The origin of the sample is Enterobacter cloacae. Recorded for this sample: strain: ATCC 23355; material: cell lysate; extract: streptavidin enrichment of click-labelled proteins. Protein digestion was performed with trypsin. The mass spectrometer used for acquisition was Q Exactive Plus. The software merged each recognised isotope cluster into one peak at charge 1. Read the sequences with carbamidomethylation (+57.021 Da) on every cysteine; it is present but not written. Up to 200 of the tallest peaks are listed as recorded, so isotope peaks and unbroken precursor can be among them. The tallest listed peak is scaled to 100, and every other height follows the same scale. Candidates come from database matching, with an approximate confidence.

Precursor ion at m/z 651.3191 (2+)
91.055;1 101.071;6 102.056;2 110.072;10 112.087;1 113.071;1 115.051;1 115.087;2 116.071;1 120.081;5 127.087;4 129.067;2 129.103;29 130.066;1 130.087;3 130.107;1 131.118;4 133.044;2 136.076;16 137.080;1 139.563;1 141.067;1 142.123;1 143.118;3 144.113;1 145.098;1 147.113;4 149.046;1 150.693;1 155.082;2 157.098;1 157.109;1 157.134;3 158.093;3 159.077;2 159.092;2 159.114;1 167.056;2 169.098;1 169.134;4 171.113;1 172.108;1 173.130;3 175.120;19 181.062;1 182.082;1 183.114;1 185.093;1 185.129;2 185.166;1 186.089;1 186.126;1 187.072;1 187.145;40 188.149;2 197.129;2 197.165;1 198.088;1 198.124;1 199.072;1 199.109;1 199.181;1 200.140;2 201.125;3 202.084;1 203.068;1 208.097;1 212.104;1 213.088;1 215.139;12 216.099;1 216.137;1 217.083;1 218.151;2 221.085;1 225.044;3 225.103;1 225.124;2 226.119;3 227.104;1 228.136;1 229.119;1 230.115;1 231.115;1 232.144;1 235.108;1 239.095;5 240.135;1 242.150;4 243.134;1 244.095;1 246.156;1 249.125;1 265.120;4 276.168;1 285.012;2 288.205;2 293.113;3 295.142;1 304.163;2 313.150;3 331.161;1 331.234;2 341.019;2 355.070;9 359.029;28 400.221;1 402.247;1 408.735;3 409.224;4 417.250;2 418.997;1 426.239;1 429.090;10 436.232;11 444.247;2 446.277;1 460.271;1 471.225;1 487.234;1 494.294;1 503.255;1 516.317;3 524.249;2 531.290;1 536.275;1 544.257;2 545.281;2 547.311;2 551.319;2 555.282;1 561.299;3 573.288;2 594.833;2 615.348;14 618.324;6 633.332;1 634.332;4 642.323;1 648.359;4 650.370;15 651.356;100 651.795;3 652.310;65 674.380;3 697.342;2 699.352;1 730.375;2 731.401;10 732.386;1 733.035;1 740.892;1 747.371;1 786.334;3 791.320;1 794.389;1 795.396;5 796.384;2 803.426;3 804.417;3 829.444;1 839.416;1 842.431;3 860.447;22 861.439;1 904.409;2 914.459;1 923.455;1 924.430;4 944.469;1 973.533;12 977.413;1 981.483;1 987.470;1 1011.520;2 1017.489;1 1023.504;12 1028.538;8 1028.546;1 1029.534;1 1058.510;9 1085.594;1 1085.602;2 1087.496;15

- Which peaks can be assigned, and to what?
  immonium E 102.056
y_1-18 129.103
y_1-17 130.087
y_1-18 M+1 130.107
immonium Y 136.076
immonium Y M+1 137.080
y_1 147.113
a_2 187.145
a_2 M+1 188.149
b_2-18 197.129
y_2-18 200.140
y_2-17 201.125
b_2 215.139
y_2 218.151
y_3 331.234
y_4 460.271
y_9^2 544.257
y_5 547.311
precursor-18^2 642.323
y_6 648.359
y_7 795.396
y_8 924.430
y_9-64 1023.504
y_9 1087.496

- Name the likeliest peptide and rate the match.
  TIYEM(ox)TSELAK, firm, 99%

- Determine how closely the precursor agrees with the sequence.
  The error is +1.2 ppm, given a calculated m/z of 651.3183.

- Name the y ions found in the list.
  y1, y2, y3, y4, y5, y6, y7, y8 and y9.